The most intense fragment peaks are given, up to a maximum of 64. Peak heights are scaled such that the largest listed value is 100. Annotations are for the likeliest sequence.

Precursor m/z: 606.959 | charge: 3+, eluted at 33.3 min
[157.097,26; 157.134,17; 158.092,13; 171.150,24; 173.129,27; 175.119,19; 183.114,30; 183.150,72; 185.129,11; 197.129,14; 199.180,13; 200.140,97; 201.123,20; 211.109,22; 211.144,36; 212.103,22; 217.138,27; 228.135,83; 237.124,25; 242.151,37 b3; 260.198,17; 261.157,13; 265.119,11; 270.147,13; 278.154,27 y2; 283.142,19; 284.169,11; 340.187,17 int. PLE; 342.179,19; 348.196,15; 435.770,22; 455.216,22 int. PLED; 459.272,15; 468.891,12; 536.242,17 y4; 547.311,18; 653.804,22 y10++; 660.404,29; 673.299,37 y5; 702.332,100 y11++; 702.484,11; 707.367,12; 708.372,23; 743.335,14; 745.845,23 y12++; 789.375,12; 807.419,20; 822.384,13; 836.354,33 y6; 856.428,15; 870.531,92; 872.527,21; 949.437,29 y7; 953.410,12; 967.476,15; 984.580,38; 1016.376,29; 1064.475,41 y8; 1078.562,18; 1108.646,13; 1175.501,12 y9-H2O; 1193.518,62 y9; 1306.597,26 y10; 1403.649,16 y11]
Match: GALSSPLEDLYHEEMK
Estimated confidence: confident, 99%
Alternatives: n/a
PTMs: none | Monoisotopic mass: 1817.8506 Da | Intensity explained: 31% | Measured neutral mass: 1817.855 Da

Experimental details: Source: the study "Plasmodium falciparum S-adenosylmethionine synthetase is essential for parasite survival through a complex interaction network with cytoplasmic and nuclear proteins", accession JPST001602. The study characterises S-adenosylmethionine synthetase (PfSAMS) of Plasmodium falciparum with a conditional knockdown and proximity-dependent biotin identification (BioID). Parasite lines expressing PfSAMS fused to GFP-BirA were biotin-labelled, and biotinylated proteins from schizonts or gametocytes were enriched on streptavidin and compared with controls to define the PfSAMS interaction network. Biotin labelling (50 µM); streptavidin bead enrichment; SP3 tryptic digestion; nanoLC on HSS-T3 C18 with a 40-min gradient; Orbitrap Exploris 480 positive-mode DDA Top10; label-free quantification in MaxQuant; three technical replicates. Experimental condition: organism: Plasmodium falciparum; strain: NF54; extract: streptavidin pull-down of biotinylated proteins; method: nanoLC-MS/MS Orbitrap Exploris 480 DDA positive mode. Proteolysis was carried out with trypsin. Spectra were acquired by HCD fragmentation.